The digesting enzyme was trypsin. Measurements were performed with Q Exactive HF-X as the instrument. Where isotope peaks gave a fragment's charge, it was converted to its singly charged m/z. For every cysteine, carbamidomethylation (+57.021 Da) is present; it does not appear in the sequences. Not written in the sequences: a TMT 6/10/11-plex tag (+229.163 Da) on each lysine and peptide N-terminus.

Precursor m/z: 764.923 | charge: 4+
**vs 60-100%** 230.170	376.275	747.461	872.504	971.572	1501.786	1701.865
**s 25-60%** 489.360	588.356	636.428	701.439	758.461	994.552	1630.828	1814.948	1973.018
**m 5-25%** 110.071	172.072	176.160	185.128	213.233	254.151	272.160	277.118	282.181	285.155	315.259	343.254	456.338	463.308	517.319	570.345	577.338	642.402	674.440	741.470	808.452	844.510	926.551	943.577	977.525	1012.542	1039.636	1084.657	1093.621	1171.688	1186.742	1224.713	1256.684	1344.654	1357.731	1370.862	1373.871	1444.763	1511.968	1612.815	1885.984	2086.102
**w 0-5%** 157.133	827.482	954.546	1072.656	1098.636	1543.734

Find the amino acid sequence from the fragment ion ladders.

At charge 4+, a precursor m/z of 764.923 gives a neutral mass of 3055.663 Da.

Reading the y ions from the C-terminus, with water plus a proton (19.018) as the start:
y1 376.275: +357.257 = K(+229.16)
y2 463.308: +87.033 = S
y? 994.552: +531.244 = a stretch of undetermined residues
y? 1093.621: +99.069 = V
y? 1256.684: +163.063 = Y
y? 1357.731: +101.047 = T
y? 1444.763: +87.032 = S
y? 1501.786: +57.023 = G
y? 1630.828: +129.042 = E
y? 1701.865: +71.037 = A
y? 1814.948: +113.083 = L/I
y? 1885.984: +71.036 = A
y? 1973.018: +87.034 = S
y? 2086.102: +113.084 = L/I
MH+ - last y ion: 970.57 = a stretch of undetermined residues

Series: b; read from: N-terminus; start: a proton (1.007):
b? 517.319: +516.312 = a mass that would fit M + R, after taking off the terminal +229.16
b? 588.356: +71.037 = A
b? 701.439: +113.083 = L/I
b? 758.461: +57.022 = G
b? 872.504: +114.043 = N
b? 971.572: +99.068 = V
b? 1084.657: +113.085 = L/I
b? 1171.688: +87.031 = S

From these steps alone: [516.312]ALGNVLSALAEGSTYV[531.244]SK. Any L could be I.

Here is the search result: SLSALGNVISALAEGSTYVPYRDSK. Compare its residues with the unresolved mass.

The gap of 516.312 is [TMT6plex]-SLS, calculated 516.311.
The gap of 531.244 is PYRD, calculated 531.244.
Total: 3055.660 Da calculated, 3055.663 Da from the precursor.

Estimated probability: 98%
Assignments: 376.275: y1 +K, 463.308: y2 +S, 994.552: y6, 1093.621: y7 +V, 1256.684: y8 +Y, 1357.731: y9 +T, 1444.763: y10 +S, 1501.786: y11 +G, 1630.828: y12 +E, 1701.865: y13 +A, 1814.948: y14 +L, 1885.984: y15 +A, 1973.018: y16 +S, 2086.102: y17 +I, 517.319: b3 +SLS, 588.356: b4 +A, 701.439: b5 +L, 758.461: b6 +G, 872.504: b7 +N, 971.572: b8 +V, 1084.657: b9 +I, 1171.688: b10 +S, 977.525: y6-NH3, 1612.815: y12-H2O, 570.345: b4-H2O, 954.546: b8-NH3, 1224.713: b11-H2O, 844.510: a7, 943.577: a8, 157.133: int AL-CO, 172.072: int GN, 185.128: int AL, 254.151: int LSA-H2O, 272.160: int LSA, 285.155: int LGN, 230.170: intact tag